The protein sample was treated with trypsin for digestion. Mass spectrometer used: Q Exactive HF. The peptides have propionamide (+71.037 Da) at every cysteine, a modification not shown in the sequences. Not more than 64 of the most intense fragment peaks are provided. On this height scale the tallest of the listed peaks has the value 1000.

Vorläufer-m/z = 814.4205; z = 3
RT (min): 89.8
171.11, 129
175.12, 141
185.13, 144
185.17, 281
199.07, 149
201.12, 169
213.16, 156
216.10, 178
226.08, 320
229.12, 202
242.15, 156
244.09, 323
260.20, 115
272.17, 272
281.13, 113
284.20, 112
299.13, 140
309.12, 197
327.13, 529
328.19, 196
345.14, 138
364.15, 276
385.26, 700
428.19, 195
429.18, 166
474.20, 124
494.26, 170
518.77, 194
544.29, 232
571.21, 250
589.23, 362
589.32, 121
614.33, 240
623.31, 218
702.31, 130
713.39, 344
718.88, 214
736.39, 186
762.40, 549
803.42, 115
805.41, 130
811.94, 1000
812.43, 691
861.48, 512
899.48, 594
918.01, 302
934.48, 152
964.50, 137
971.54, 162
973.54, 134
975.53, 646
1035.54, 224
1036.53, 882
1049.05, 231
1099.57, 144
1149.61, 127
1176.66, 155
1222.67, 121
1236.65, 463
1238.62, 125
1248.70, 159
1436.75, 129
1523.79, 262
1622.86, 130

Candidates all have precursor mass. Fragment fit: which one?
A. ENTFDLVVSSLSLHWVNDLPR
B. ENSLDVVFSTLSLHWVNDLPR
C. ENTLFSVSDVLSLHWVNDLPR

Result: A, ENTFDLVVSSLSLHWVNDLPR.

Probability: 0.99
Peak labels:
y1: 175.12
LV-CO internal: 185.17
SL internal: 201.12
LV internal: 213.16
a2: 216.10
b2-H2O: 226.08
DL internal: 229.12
b2: 244.09
y2: 272.17
b3-H2O: 327.13
DLV internal: 328.19
b3: 345.14
TFD internal: 364.15
y3: 385.26
b4-H2O: 474.20
y8^2: 518.77
b5-H2O: 589.23
y5: 614.33
b6-H2O: 702.31
y6: 713.39
y12^2: 718.88
y13^2: 762.40
y14-NH3^2: 803.42
y14^2: 811.94
y15^2: 861.48
y7: 899.48
y16^2: 918.01
y17^2: 975.53
y8: 1036.53
y18^2: 1049.05
y19^2: 1099.57
y9: 1149.61
y10: 1236.65
y12: 1436.75
y13: 1523.79
y14: 1622.86
Apparently also in the isolation window: LKGYTNWAIGLSVADLIESM[Oxidation]LK (3+, m/z 813.44): y2 260.20, y4 494.26, y5 623.31, y6 736.39, b8 934.48, y8 964.50, y9 1035.54